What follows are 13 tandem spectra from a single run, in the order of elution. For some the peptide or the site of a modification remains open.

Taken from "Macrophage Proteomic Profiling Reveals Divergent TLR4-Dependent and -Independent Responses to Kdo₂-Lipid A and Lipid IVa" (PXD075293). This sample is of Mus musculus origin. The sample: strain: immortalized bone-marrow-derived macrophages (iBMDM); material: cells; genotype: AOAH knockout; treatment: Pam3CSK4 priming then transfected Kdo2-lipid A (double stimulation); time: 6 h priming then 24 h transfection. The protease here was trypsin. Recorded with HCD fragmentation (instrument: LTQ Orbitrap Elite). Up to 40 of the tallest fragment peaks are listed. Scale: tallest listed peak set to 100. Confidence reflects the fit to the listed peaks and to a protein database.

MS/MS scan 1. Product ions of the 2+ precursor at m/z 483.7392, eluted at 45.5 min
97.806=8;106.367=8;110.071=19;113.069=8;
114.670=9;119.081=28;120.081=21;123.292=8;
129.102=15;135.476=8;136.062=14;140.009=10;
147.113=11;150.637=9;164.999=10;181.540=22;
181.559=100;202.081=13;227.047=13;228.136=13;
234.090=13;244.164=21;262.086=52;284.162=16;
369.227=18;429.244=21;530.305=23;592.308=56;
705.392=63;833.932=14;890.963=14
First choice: TC[+57.0215]IYGGAPK
How sure: almost certain
Other possibilities: none found
Calculated monoisotopic mass: 965.4641 Da; Residues whose order the peaks leave open: T1-C2, G5-A7
What each peak is: y1 147.113 | y2 244.164 | y5 429.244 | y6 592.308 | y7 705.392 | b2 262.086 | y1-H2O 129.102 | a2 234.090

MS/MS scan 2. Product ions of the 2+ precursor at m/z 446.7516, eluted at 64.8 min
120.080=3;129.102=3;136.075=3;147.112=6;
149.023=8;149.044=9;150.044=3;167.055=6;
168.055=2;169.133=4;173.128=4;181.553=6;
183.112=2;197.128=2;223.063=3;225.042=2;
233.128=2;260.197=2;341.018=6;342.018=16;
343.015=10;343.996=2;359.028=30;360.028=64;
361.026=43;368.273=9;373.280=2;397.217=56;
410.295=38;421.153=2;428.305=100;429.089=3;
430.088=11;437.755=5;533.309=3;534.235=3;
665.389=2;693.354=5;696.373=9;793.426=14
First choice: VPYC[+57.0215]IIK
How sure: almost certain
Other possibilities: none found
Calculated monoisotopic mass: 891.4888 Da; Residues whose order the peaks leave open: none
What each peak is: y1 147.112 | y2 260.197 | y3 373.280 | y4 533.309 | y5 696.373 | y6 793.426 | y6²⁺ 397.217 | b2 197.128 | y1-H2O 129.102 | a2 169.133 | PYC[+57.0215] internal 421.153 | PYC[+57.0215]I internal 534.235 | Imm-Y 136.075

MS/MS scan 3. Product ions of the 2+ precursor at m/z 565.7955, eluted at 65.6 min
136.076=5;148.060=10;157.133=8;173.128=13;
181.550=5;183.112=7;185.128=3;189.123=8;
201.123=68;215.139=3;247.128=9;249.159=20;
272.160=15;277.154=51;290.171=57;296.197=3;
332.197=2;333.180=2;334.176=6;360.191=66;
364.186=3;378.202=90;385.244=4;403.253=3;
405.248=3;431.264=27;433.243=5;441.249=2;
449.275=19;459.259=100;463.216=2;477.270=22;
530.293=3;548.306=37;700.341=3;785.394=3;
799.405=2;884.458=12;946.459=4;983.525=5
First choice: AIFTGHSAVVE
How sure: more likely than not
Other possibilities: none found
What each peak is: y1 148.060 | y2 247.128 | y9 946.459 | b2 185.128 | b3 332.197 | b4 433.243 | b8 785.394 | b9 884.458 | b10 983.525 | a2 157.133 | a4 405.248

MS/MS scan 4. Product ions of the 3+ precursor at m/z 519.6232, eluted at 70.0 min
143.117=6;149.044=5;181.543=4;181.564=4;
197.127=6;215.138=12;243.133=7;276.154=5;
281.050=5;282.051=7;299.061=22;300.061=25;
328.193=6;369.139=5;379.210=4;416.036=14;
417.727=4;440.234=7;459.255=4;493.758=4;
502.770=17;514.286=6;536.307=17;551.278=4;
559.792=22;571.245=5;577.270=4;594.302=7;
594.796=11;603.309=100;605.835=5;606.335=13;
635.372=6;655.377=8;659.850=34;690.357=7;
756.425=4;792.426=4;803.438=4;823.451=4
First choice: [+57.0215]-PSKGPLQSVQVFGR
How sure: less likely
Other possibilities: PSK[+57.0215]GPLQSVQVFGR [less likely]
What each peak is (first sequence): y3 379.210 | y5 606.335 | y7 792.426 | b8-H2O²⁺ 417.727

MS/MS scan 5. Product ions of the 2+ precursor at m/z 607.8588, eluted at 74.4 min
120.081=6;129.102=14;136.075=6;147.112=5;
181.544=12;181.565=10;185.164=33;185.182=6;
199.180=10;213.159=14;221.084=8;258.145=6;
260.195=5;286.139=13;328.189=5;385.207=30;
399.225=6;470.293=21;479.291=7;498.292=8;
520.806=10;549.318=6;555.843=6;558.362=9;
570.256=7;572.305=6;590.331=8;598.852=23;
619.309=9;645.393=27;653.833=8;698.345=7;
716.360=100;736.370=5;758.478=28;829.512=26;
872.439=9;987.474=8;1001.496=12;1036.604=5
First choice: VGTQALSGAGLLK
How sure: almost certain
Other possibilities: none found
Calculated monoisotopic mass: 1213.7030 Da; Residues whose order the peaks leave open: V1-T3, G8-L11
What each peak is: y1 147.112 | y2 260.195 | y6 558.362 | y7 645.393 | y8 758.478 | y9 829.512 | y10²⁺ 479.291 | b3 258.145 | y11-H2O²⁺ 520.806 | y12-H2O²⁺ 549.318 | a2 129.102 | precursor-H2O²⁺ 598.852

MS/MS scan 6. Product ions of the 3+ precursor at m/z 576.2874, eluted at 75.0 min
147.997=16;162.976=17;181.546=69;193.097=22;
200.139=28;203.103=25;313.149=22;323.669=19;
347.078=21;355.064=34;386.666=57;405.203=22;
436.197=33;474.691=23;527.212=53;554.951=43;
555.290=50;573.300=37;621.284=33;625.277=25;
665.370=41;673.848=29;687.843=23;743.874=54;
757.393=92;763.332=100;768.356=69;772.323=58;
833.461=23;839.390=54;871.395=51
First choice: [+57.0215]-HWPFM[+15.9949]VVNDAGRPK
How sure: less likely
Other possibilities: none found
What each peak is: y7 757.393 | y12²⁺ 673.848 | b4 625.277 | b4²⁺ 313.149 | b5 772.323 | b5²⁺ 386.666 | b6 871.395 | b6²⁺ 436.197 | precursor-CH4SO³⁺ 554.951 | precursor-CH4SO³⁺+i 555.290

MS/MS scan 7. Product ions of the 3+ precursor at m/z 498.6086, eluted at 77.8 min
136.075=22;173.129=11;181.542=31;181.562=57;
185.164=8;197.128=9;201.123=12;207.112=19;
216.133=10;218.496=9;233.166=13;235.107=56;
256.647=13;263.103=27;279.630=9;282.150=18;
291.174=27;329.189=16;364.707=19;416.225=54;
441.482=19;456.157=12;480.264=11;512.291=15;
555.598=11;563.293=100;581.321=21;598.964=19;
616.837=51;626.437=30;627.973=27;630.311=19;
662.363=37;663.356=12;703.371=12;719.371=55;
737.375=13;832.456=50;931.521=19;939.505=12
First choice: KEQLGYIVFSGPR
How sure: highly likely
Other possibilities: none found
Calculated monoisotopic mass: 1492.8038 Da; Residues whose order the peaks leave open: K1-Y6, G11-R13
What each peak is: y3 329.189 | y4 416.225 | y5 563.293 | y5²⁺ 282.150 | y6 662.363 | b6 719.371 | b7 832.456 | b8 931.521 | Imm-Y 136.075

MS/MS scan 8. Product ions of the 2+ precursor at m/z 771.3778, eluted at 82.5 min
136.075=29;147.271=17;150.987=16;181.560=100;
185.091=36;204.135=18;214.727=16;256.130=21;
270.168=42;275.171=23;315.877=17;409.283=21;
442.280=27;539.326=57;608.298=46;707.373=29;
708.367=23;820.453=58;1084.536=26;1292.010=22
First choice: unknown

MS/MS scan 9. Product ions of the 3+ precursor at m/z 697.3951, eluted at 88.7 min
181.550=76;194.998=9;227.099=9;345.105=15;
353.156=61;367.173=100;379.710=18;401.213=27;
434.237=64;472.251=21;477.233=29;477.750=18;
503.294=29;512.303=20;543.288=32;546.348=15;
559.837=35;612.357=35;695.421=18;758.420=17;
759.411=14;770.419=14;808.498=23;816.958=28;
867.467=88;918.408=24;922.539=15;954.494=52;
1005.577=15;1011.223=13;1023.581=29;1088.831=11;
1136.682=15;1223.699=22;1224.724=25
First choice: RPLLSQLGGTLSPNLAAPER
How sure: almost certain
Other possibilities: none found
Calculated monoisotopic mass: 2089.1644 Da; Residues whose order the peaks leave open: R1-Q6, N14-L15, P18-R20
What each peak is: y3 401.213 | y4 472.251 | y5 543.288 | y7 770.419 | y8 867.467 | y8²⁺ 434.237 | y9 954.494 | y9²⁺ 477.750 | b6 695.421 | b7 808.498 | b9 922.539 | b10 1023.581 | b10²⁺ 512.303 | b11 1136.682 | b12 1223.699 | b12²⁺ 612.357 | b10-H2O 1005.577 | b10-H2O²⁺ 503.294 | b11-H2O²⁺ 559.837

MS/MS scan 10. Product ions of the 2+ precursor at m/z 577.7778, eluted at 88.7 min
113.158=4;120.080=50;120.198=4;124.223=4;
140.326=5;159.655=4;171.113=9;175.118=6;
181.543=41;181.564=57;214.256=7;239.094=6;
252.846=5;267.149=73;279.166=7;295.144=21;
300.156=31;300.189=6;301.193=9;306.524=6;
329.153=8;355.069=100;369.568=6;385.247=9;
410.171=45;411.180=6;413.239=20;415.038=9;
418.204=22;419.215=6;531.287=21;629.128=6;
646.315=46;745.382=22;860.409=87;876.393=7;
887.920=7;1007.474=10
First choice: FFDVDIGGER
How sure: almost certain
Other possibilities: none found
Calculated monoisotopic mass: 1153.5404 Da; Residues whose order the peaks leave open: G7-E9
What each peak is: y1 175.118 | y4 418.204 | y5 531.287 | y6 646.315 | y7 745.382 | y8 860.409 | y9 1007.474 | b2 295.144 | b3 410.171 | a2 267.149 | IG internal 171.113 | Imm-F 120.080

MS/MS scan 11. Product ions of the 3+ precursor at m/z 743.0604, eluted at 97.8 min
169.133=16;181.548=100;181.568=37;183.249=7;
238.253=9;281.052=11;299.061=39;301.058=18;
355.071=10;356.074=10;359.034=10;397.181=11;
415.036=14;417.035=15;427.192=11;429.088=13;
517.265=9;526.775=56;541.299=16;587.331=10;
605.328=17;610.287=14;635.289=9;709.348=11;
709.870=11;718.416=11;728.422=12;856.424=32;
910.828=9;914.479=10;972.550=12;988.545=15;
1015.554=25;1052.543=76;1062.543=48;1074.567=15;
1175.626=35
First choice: KDVYVITDQIPVFVTM[+15.9949]SQK
How sure: highly likely
Other possibilities: none found
Calculated monoisotopic mass: 2226.1606 Da; Residues whose order the peaks leave open: K1-V5, T7-Q9, P11-V12, T15-K19
What each peak is: y5 610.287 | y6 709.348 | y7 856.424 | y9 1052.543 | y9²⁺ 526.775 | b5 605.328 | b6 718.416 | b9 1062.543 | b10 1175.626 | y9-CH4SO 988.545

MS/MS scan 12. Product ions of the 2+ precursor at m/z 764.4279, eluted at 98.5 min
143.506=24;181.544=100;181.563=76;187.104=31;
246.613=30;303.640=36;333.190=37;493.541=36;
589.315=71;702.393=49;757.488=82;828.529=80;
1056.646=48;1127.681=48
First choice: GGASQADLAVLVISAR
How sure: highly likely
Other possibilities: none found
Calculated monoisotopic mass: 1526.8417 Da; Residues whose order the peaks leave open: G1-Q5, D7-L8, V10-I13, S14-R16
What each peak is: y3 333.190 | y7 757.488 | y8 828.529 | y10 1056.646 | y11 1127.681

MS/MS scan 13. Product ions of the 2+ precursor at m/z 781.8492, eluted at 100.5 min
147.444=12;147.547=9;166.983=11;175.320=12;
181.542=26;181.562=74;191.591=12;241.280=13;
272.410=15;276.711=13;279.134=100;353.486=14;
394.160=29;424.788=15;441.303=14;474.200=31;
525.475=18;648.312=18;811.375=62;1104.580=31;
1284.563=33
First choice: DAGH[+57.0215]PLYPFNDPY
How sure: less likely
Other possibilities: [+57.0215]-DAGHPLYPFNDPY [less likely]; D[+57.0215]AGHPLYPFNDPY [less likely]
What each peak is (first sequence): y2 279.134 | y3 394.160 | b6 648.312 | b7 811.375 | b11 1284.563 | PFND internal 474.200